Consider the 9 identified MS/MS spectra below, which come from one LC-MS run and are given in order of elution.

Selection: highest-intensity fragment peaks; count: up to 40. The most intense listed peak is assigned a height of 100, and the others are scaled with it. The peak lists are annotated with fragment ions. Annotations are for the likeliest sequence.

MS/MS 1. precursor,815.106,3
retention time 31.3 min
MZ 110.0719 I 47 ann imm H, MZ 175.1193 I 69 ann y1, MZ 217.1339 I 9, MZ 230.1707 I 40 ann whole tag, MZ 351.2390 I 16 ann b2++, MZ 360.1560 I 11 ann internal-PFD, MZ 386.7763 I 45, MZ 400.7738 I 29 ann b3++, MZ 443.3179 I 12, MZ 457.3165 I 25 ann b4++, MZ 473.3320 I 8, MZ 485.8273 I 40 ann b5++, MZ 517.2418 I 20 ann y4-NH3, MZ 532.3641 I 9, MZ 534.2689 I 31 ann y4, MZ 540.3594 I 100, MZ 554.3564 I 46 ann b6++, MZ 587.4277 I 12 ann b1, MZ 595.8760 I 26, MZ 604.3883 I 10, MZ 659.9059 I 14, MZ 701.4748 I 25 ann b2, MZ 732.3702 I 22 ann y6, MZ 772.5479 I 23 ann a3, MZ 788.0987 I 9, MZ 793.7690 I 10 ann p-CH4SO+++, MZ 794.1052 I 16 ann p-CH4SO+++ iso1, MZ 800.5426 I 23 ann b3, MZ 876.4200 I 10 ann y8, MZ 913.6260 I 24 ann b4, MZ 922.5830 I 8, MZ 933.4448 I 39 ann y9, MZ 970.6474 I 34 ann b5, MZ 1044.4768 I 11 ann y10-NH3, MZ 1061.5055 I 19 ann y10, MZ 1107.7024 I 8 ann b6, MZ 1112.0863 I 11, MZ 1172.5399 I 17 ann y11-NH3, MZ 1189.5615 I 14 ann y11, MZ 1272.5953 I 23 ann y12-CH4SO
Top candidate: [TMT6plex]-K[TMT6plex]NVLGHM[Oxidation]QQGGSPTPFDR
Estimated confidence: almost certain
Intensity explained: 73%
Protein: ATP-dependent 6-phosphofructokinase, muscle type (Pfkm, P47857)
Position in protein: 656-673

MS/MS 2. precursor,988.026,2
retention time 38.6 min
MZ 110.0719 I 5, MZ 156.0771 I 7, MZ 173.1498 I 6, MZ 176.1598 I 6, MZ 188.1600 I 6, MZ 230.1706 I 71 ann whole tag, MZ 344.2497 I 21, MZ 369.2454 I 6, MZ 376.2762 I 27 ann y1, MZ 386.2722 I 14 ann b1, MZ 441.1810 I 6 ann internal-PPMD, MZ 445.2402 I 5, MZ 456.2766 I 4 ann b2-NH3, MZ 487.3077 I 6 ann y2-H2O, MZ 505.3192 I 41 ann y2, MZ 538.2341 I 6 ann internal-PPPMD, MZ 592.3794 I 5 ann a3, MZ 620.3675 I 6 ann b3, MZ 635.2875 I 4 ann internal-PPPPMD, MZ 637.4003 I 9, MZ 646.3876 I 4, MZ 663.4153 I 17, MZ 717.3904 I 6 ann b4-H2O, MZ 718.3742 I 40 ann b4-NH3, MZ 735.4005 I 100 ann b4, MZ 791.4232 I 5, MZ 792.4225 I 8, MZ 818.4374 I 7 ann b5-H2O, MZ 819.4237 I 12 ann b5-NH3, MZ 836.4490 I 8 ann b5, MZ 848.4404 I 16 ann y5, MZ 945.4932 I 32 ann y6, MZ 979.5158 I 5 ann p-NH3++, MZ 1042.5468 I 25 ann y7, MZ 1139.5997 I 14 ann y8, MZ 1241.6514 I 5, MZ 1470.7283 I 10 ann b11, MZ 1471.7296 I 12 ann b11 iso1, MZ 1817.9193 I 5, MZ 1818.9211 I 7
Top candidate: [TMT6plex]-RSFDTPPPPMDEK[TMT6plex]
Estimated confidence: almost certain
Intensity explained: 80%
Protein: Phosphoglycerate mutase 2 (Pgam2, O70250)
Position in protein: 117-129

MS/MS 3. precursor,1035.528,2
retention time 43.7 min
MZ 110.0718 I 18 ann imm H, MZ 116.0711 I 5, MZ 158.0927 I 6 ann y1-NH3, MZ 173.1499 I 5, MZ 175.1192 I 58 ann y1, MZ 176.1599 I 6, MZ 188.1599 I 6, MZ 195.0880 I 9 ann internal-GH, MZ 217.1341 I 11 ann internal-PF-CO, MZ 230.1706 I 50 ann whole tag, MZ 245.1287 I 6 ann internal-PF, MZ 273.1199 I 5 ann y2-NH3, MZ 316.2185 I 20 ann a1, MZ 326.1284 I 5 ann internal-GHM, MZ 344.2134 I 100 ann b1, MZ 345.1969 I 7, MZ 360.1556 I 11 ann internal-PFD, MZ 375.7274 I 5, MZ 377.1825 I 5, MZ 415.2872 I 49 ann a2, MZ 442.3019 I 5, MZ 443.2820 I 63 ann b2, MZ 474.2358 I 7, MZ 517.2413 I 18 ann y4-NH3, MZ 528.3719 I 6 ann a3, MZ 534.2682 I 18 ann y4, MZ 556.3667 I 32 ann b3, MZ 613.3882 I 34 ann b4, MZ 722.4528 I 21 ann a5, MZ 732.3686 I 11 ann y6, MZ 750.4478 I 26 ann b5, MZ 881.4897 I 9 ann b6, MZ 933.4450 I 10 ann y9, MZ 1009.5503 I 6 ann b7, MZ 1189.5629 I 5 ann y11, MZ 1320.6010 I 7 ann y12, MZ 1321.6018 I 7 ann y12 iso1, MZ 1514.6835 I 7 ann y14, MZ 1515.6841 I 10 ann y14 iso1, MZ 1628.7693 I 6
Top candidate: [TMT6plex]-NVLGHMQQGGSPTPFDR
Estimated confidence: almost certain
Intensity explained: 92%
Protein: ATP-dependent 6-phosphofructokinase, muscle type (Pfkm, P47857)
Position in protein: 657-673

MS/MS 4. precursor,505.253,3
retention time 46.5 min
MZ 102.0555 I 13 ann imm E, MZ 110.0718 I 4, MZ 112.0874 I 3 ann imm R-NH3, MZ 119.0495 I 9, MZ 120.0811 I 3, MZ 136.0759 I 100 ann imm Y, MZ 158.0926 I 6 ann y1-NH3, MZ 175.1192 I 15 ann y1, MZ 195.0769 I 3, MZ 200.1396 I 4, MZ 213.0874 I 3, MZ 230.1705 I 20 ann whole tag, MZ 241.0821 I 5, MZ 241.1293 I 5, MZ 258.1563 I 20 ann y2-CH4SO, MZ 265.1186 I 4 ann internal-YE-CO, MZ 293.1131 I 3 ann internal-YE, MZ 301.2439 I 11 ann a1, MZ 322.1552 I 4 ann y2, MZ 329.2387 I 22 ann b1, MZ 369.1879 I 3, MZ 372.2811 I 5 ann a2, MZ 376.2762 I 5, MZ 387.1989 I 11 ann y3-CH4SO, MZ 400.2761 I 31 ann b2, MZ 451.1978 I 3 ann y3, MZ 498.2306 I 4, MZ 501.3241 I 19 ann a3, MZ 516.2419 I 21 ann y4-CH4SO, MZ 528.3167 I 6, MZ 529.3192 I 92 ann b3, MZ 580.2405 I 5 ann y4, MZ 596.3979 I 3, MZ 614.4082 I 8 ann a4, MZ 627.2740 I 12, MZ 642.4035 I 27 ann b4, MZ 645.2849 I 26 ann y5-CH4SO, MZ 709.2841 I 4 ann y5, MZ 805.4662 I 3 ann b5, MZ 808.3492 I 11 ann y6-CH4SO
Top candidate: [TMT6plex]-VAELYEEEM[Oxidation]R
Estimated confidence: almost certain
Intensity explained: 87%
Protein: Desmin (Des, P31001)
Position in protein: 150-159

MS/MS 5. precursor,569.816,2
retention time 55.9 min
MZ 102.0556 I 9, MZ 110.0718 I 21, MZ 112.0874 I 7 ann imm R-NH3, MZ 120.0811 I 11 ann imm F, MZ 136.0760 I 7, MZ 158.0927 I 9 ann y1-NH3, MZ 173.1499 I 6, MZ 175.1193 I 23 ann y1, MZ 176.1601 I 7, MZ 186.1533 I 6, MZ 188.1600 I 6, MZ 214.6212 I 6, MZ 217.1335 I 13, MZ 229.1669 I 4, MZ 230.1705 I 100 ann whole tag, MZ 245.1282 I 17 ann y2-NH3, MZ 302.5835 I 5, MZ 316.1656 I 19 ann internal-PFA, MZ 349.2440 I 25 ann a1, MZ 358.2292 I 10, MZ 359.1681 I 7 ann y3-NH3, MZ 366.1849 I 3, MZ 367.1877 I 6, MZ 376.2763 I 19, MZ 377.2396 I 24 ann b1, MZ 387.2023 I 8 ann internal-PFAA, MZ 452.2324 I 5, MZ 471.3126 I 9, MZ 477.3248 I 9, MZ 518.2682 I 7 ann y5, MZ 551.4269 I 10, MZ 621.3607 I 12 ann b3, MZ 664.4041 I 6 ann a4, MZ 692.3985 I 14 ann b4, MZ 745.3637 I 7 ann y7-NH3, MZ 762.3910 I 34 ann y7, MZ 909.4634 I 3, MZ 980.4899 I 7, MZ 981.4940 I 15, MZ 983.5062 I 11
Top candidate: [TMT6plex]-FPFAANSR
Estimated confidence: highly likely
Intensity explained: 63%
Protein: Dihydrolipoyl dehydrogenase, mitochondrial (Dld, O08749)
Position in protein: 421-428

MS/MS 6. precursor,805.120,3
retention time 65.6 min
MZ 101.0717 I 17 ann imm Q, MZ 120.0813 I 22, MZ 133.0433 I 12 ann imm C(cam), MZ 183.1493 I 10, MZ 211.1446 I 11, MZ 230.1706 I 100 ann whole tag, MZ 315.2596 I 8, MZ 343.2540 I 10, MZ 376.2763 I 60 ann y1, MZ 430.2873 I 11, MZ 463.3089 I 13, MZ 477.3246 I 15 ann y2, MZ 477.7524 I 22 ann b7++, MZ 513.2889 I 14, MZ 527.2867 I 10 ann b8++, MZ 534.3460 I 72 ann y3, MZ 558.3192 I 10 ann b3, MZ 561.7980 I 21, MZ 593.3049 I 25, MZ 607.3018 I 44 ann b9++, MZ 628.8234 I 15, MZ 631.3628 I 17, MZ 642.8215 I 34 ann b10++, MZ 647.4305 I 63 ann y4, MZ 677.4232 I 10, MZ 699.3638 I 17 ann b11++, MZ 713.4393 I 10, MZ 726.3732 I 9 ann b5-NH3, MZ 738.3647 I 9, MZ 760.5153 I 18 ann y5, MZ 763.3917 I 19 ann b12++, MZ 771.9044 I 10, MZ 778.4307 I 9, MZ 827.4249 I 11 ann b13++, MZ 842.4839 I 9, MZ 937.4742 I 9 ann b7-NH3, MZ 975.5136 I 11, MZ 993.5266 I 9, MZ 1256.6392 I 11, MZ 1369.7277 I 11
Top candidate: [TMT6plex]-GRDQGPNVC[Carbamidomethyl]ALQQILGTK[TMT6plex]
Estimated confidence: almost certain
Intensity explained: 66%
Protein: Periostin (Postn, Q62009)
Position in protein: 38-55

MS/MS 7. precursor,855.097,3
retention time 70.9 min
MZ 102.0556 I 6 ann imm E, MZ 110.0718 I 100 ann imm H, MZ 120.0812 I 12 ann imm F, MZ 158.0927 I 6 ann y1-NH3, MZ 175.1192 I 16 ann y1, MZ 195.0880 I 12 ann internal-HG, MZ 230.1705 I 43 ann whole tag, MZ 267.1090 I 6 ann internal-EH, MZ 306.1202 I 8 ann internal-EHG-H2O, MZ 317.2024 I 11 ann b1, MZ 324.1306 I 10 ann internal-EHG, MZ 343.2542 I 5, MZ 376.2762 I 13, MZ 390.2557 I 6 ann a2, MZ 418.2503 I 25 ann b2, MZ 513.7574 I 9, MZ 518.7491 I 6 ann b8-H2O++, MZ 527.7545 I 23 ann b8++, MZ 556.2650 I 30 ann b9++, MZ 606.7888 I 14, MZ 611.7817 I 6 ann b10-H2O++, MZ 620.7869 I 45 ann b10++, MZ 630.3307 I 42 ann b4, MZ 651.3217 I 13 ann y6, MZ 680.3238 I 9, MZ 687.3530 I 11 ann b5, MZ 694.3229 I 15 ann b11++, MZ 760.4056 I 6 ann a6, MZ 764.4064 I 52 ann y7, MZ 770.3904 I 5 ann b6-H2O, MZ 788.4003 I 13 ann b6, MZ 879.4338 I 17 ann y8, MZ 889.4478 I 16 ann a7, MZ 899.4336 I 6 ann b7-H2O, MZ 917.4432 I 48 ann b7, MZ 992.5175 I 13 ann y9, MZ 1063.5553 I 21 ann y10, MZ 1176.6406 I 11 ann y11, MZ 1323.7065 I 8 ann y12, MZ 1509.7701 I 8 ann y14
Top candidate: [TMT6plex]-STPDGTEHGEFLALDLGGTNFR
Estimated confidence: almost certain
Intensity explained: 93%
Protein: Hexokinase-2 (Hk2, O08528)
Position in protein: 70-91

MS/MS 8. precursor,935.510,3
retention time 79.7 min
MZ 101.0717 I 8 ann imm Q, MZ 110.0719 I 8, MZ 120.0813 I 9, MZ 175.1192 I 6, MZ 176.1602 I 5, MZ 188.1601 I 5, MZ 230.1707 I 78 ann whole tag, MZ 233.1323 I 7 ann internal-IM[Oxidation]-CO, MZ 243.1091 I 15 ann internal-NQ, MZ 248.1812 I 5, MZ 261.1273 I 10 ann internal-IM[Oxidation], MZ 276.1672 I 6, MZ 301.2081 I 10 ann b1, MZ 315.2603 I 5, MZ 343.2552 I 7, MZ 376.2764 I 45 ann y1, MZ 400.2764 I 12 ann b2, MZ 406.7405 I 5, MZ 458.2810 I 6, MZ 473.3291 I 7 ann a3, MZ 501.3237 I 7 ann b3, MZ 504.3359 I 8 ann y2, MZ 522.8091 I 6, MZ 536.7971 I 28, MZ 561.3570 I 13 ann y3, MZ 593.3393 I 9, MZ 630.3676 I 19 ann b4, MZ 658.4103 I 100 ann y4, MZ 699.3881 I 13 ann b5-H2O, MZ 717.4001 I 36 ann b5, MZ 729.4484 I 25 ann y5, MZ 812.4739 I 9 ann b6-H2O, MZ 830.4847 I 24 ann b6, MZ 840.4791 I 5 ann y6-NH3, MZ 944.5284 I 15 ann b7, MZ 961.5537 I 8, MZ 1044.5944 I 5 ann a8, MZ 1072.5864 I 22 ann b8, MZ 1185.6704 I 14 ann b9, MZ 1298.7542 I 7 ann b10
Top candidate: [TMT6plex]-AVTESINQLIM[Oxidation]LC[Carbamidomethyl]TQQAPGQK[TMT6plex]
Estimated confidence: almost certain
Intensity explained: 81%
Protein: Talin-2 (Tln2, Q71LX4)
Position in protein: 1344-1364

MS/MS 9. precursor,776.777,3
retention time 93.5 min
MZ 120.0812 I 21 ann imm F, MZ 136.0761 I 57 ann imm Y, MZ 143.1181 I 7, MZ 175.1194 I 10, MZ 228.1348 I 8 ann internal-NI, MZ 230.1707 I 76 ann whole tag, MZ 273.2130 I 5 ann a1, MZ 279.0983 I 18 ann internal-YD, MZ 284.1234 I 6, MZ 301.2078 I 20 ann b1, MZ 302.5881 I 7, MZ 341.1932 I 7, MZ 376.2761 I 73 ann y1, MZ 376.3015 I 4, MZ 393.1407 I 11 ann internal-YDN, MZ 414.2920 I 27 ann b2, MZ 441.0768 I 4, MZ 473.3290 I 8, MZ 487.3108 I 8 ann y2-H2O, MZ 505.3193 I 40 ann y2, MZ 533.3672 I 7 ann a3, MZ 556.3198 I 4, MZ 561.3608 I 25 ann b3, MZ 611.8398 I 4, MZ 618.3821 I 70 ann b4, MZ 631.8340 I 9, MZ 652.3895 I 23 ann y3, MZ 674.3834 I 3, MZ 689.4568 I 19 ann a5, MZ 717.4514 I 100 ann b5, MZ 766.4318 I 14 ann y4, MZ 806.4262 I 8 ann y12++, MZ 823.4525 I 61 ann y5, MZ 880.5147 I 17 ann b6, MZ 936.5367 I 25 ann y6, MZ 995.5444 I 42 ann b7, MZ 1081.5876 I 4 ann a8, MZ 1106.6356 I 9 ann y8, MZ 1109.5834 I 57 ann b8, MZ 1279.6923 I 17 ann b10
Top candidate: [TMT6plex]-ALFGVYDNIGILGNFEK[TMT6plex]
Estimated confidence: almost certain
Intensity explained: 92%
Protein: Large ribosomal subunit protein mL51 (Mrpl51, Q9CPY1)
Position in protein: 52-68

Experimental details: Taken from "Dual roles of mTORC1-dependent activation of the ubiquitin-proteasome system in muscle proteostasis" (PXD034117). Sample origin: Mus musculus. Proteomics of mouse muscle with chronic mTORC1 stimulation through muscle-specific Tsc1 deletion, with or without PKB/Akt stimulation, compared with controls. The study tests how mTORC1 drives ubiquitin-proteasome system stimulation and muscle atrophy. Sample conditions: material: skeletal muscle. Proteolysis was carried out with trypsin. What were the spectra measured on? Q Exactive HF.